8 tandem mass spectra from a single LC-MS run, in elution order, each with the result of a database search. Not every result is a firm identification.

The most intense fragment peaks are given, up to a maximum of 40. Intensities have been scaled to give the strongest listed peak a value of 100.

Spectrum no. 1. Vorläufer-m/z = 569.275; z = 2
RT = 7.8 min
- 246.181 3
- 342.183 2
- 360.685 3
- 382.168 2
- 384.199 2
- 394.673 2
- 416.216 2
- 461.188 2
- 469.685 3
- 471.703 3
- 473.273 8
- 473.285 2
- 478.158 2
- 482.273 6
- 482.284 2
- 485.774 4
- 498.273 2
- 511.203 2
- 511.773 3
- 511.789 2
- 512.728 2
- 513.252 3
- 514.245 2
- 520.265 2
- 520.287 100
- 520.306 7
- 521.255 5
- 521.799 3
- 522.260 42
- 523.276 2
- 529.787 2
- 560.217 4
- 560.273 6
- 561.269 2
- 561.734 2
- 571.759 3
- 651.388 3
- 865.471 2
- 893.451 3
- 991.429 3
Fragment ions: 246.181 = y2, 485.774 = y8 2+, 991.429 = b8, 893.451 = b8-H3PO4, 520.287 = p-H3PO4 2+, 560.273 = p-H2O 2+
Interpretation: S[Phospho]QSRPQQVK (85%)
Modified residues: phosphorylation on S1 | Matched intensity: 46% | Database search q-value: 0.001 | Protein: Prickle-like protein 1 (PRICKLE1, Q96MT3)

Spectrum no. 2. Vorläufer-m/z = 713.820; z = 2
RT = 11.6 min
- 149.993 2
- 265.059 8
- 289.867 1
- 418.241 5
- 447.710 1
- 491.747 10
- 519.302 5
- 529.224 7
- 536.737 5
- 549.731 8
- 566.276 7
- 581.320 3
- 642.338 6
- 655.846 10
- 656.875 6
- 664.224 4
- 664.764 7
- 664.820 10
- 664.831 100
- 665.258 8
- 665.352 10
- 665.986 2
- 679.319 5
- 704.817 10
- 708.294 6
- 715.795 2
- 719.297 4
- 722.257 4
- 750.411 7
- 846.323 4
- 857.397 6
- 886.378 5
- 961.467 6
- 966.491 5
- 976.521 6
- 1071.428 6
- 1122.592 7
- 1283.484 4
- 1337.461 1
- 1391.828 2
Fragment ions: 418.241 = y4, 679.319 = y6, 846.323 = y7, 1071.428 = y9, 581.320 = b5, 664.831 = p-H3PO4 2+, 704.817 = p-H2O 2+
Interpretation: AQRPQS[Phospho]C[Carbamidomethyl]TSVGR (85%)
Modified residues: phosphorylation on S6 and carbamidomethylation on C7 | Matched intensity: 42% | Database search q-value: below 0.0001 | Protein: G2 and S phase-expressed protein 1 (GTSE1, Q9NYZ3)

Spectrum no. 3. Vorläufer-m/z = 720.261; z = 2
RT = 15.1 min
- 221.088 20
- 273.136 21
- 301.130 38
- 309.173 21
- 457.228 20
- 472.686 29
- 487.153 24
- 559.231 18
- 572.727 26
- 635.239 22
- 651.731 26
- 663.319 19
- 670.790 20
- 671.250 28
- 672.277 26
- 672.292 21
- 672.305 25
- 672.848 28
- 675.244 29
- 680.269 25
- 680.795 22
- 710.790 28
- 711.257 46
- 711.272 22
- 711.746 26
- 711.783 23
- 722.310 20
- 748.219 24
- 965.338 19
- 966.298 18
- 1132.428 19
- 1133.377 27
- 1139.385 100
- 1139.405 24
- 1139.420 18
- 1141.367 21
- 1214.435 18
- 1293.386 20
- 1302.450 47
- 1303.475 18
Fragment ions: 1139.385 = y9, 1302.450 = y10, 651.731 = y10 2+, 301.130 = b2, 457.228 = b4, 1133.377 = b9, 1293.386 = b10, 635.239 = y5-H2O, 273.136 = a2, 711.257 = p-H2O 2+, 711.746 = p-NH3 2+
Interpretation: HYGVY[Phospho]SC[Carbamidomethyl]EGC[Carbamidomethyl]K (98%)
Modified residues: phosphorylation on Y5, carbamidomethylation on C7 and carbamidomethylation on C10 | Matched intensity: 37% | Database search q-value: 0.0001

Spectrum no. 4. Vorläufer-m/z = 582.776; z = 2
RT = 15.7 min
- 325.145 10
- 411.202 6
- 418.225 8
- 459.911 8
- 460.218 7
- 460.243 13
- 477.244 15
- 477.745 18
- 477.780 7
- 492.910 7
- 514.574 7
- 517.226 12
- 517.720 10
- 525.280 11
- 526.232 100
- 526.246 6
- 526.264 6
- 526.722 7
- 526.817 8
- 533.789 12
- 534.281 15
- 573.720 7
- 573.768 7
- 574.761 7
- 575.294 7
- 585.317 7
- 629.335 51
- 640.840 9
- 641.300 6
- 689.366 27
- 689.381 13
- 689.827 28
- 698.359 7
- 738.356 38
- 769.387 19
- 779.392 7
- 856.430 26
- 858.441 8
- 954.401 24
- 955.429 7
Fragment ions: 629.335 = y5, 954.401 = y8, 526.232 = y9 2+, 698.359 = y6-H3PO4, 769.387 = y7-H3PO4, 856.430 = y8-H3PO4, 477.244 = y9-H3PO4 2+, 517.226 = y9-H2O 2+, 517.720 = y9-NH3 2+, 533.789 = p-H3PO4 2+, 573.768 = p-H2O 2+, 477.745 = y9-H3PO4 2+ isotope
Interpretation: IPSAS[Phospho]PQTQR (98%)
Modified residues: phosphorylation on S5 | Matched intensity: 50% | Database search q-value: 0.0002 | Protein: Mitogen-activated protein kinase kinase kinase 1 (MAP3K1, Q13233)

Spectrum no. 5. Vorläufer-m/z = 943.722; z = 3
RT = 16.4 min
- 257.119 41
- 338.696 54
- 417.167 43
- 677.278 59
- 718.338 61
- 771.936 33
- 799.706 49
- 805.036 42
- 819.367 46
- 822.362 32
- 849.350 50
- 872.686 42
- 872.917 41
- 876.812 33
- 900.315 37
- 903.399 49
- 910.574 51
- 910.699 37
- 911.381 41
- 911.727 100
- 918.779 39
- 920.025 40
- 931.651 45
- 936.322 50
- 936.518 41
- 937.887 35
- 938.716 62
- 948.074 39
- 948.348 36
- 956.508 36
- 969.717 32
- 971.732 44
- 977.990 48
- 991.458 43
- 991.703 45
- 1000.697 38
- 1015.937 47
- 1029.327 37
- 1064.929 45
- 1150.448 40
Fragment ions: 910.699 = y25 3+, 417.167 = b4, 1150.448 = b22 2+, 257.119 = y4-NH3 2+, 911.381 = y15-H2O 2+
Interpretation: VDDSPSTSGGSSDGDQRES[Phospho]VQQEPER (35%); VDDS[Phospho]PSTSGGSSDGDQRESVQQEPER (5%); VDDSPSTSGGSS[Phospho]DGDQRESVQQEPER (5%)
The site of the modification is ambiguous.

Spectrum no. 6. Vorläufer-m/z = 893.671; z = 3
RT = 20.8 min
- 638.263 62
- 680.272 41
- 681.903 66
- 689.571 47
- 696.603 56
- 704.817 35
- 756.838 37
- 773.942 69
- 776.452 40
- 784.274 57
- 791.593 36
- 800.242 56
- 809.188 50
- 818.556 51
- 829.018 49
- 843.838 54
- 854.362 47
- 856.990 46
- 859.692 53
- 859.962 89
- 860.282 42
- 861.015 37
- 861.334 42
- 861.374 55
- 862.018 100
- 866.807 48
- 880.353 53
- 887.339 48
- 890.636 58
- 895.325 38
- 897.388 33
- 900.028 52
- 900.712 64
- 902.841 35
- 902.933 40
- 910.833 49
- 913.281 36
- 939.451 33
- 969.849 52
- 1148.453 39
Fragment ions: -
Interpretation: unknown

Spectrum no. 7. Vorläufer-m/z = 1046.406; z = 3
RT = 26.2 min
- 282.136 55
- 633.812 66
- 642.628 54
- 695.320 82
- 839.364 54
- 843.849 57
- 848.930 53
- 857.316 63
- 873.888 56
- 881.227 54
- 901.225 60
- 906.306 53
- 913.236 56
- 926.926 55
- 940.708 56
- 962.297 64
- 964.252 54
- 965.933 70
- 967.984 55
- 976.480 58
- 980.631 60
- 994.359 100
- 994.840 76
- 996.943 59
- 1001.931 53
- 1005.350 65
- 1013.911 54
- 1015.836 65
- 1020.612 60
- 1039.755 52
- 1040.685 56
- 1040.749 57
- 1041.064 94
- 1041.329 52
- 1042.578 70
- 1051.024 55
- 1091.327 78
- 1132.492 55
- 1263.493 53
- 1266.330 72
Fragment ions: 1132.492 = y10, 695.320 = y13 2+, 873.888 = y16 2+, 962.297 = b9, 1091.327 = b10
Interpretation: GEADDEDDDEDGQDNQGTVTEGSSPAY[Phospho]LK (55%)

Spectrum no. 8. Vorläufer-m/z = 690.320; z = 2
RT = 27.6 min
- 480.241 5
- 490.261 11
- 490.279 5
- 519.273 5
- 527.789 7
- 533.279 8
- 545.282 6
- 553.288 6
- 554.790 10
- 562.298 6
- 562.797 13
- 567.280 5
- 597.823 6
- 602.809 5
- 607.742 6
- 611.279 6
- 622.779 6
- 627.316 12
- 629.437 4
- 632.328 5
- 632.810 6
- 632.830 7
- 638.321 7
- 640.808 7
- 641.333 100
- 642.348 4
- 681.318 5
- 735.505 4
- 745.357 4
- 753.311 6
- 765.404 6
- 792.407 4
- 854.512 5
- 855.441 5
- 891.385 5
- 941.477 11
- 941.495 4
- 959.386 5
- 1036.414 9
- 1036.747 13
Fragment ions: 490.261 = y4, 627.316 = y5, 941.477 = y8, 527.789 = y9 2+, 611.279 = y10 2+, 753.311 = b7, 519.273 = y9-NH3 2+, 562.298 = y10-H3PO4 2+, 597.823 = y11-H3PO4 2+, 792.407 = b8-H3PO4, 959.386 = b9-H2O, 641.333 = p-H3PO4 2+, 681.318 = p-H2O 2+
Interpretation: SAS[Phospho]LSNLHSLDR (90%); S[Phospho]ASLSNLHSLDR (5%)
The site of the modification is ambiguous.
Modified residues: phosphorylation on S3 | Matched intensity: 52% | Protein: Protein chibby homolog 1 (CBY1, Q9Y3M2)

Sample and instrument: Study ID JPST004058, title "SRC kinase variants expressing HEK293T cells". Species sampled: Homo sapiens. Experimental condition: strain: HEK293T; material: cell lysate; extract: TiO2 phosphopeptide enrichment. The enzyme used for digestion was trypsin.